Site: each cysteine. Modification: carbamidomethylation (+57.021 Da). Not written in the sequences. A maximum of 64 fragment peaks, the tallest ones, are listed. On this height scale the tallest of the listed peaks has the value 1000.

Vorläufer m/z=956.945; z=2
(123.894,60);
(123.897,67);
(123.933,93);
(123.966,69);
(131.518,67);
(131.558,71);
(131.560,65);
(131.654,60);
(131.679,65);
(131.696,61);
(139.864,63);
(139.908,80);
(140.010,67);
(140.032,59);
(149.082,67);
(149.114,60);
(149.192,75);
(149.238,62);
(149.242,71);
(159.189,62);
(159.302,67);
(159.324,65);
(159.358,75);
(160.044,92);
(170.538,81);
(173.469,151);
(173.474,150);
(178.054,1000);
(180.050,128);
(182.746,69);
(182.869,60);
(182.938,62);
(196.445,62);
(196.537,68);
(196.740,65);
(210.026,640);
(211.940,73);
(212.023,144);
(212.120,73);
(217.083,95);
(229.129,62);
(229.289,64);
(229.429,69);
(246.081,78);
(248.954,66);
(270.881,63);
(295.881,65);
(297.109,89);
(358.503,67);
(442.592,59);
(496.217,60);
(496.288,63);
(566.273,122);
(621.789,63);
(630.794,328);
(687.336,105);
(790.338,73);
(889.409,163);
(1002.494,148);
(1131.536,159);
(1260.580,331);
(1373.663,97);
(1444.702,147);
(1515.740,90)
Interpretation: ERPYEDVLEELAATDY, firm, 98%
PTMs: none; Chemical formula: C84H125N19O32; Intensity explained: 27%; Bond coverage: 9 of 15; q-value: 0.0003; Taxon: Kuenenia stuttgartiensis; Termini: one end was not made by the enzyme
Peak annotations: b10 1260.580; b10²⁺ 630.794; b7 889.409; b9 1131.536; b8 1002.494; b12 1444.702; b9²⁺ 566.273; b11²⁺ 687.336; b11 1373.663; b13 1515.740; y2 297.109; b6 790.338; b10-H2O²⁺ 621.789

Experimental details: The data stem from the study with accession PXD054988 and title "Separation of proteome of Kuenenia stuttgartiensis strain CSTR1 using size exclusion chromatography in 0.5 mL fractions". Origin (species): Candidatus Kuenenia stuttgartensis. Conditions of this sample: run type: fraction series; strain: CSTR1; material: cell extract; extract: size exclusion fraction F18 (0.5 mL); fraction: F18. The protease here was trypsin. MS instrument: Orbitrap Fusion | fragmentation: HCD.